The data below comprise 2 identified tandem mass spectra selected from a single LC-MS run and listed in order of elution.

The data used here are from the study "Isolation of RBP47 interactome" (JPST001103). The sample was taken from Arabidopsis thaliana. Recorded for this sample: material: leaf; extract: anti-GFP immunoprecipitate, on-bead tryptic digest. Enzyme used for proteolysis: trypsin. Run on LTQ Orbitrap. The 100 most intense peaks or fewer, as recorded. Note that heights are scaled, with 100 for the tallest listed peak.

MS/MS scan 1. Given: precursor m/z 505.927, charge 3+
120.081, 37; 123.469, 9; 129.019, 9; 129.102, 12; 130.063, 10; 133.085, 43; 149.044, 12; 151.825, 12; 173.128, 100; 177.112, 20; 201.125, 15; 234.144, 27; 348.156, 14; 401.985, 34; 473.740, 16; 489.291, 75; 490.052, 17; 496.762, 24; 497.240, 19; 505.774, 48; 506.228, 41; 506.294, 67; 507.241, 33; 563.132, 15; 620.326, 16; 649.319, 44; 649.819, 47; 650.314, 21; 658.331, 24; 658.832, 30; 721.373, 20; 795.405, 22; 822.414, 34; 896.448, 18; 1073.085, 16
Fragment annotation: 234.14 y2 +SK, 620.33 y6, 721.37 y7 +T, 822.41 y8 +T, 658.33 y12++, 201.13 b2 +SI, 795.41 b7, 896.45 b8 +T, 129.10 y1-H2O, 649.32 y12-H2O++, 649.82 y12-NH3++, 496.76 b9-NH3++, 173.13 a2, 658.83 y12++ isotope
First choice: SIQDHITTIGTDSK (0.90)
Theoretical neutral mass: 1514.7577 Da
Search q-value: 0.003
Termini: one end was not made by the enzyme

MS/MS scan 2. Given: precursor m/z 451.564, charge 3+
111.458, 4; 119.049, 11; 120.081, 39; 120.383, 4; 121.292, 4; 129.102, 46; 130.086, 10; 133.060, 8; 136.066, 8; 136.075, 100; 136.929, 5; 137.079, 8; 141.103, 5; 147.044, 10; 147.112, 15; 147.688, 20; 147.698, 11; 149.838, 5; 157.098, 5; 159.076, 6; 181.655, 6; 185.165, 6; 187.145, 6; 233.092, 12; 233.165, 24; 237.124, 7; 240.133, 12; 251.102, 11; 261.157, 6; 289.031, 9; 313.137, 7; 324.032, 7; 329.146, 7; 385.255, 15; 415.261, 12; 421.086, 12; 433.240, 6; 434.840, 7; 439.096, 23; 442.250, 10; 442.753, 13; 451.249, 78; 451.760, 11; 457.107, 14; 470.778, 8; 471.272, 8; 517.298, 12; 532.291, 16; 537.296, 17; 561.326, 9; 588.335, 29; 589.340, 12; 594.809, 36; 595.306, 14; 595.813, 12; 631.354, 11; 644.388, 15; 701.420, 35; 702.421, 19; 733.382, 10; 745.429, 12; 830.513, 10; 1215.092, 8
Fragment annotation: 147.11 y1 +K, 517.30 y4 +EQL, 588.34 y5 +A, 701.42 y6 +L, 415.26 y7++ +K, 537.30 y9++ +DE, 594.81 y10++ +D, 129.10 y1-H2O, 130.09 y1-NH3, 470.78 y8-H2O++, 471.27 y8-NH3++, 251.10 a2, 329.15 AEQ internal, 136.08 Imm-Y, 137.08 Imm-Y isotope, 589.34 y5 isotope, 595.31 y10++ isotope, 595.81 y10++ 2nd isotope, 702.42 y6 isotope
First choice: YDDEKLAEQLK via the M+1 peak (0.99)
Theoretical neutral mass: 1350.6667 Da
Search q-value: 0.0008